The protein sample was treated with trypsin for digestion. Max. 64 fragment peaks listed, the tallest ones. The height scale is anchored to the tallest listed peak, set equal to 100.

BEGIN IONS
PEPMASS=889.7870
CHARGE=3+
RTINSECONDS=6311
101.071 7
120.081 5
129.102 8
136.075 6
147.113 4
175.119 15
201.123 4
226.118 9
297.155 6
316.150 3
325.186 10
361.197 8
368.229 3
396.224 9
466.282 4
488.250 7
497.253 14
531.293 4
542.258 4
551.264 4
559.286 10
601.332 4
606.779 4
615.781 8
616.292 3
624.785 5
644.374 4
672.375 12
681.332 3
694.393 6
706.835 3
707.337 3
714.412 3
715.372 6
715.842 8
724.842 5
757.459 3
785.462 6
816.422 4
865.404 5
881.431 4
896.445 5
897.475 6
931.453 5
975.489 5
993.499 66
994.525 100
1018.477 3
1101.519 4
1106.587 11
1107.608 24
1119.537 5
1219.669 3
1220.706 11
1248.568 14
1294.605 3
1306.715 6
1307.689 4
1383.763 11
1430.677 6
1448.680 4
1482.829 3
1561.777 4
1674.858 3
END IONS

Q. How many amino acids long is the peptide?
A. 23 residues long.

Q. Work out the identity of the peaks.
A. y1 at 147.113, y3 at 466.282, y5 at 694.393, y7 at 896.445, y8 at 993.499, y8^2 at 497.253, y9 at 1106.587, y10 at 1219.669, y11 at 1306.715, b6 at 715.372, b7 at 816.422, b8 at 931.453, b9 at 1018.477, b10 at 1119.537, b11 at 1248.568, b11^2 at 624.785, b12^2 at 681.332, b13 at 1448.680, b13^2 at 724.842, b14 at 1561.777, b15 at 1674.858, y1-H2O at 129.102, y8-H2O at 975.489, y8-H2O^2 at 488.250, y10-H2O^2 at 601.332, b10-H2O at 1101.519, b10-H2O^2 at 551.264, b11-H2O^2 at 615.781, b13-H2O at 1430.677, b13-H2O^2 at 715.842, IS internal at 201.123, SDI internal at 316.150, imm(Q) at 101.071, imm(Y) at 136.075

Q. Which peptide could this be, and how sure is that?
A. SRTEQLTDSTEISLLPSDIDRYK (high, 99%)
Likely interfering peptide: APQVYILPPPAEQLSR (2+), giving y1 at 175.119, b3 at 297.155, b4 at 396.224, b5 at 559.286, b6 at 672.375, b7 at 785.462, y8 at 897.475, y11 at 1220.706, y12 at 1383.763, y13 at 1482.829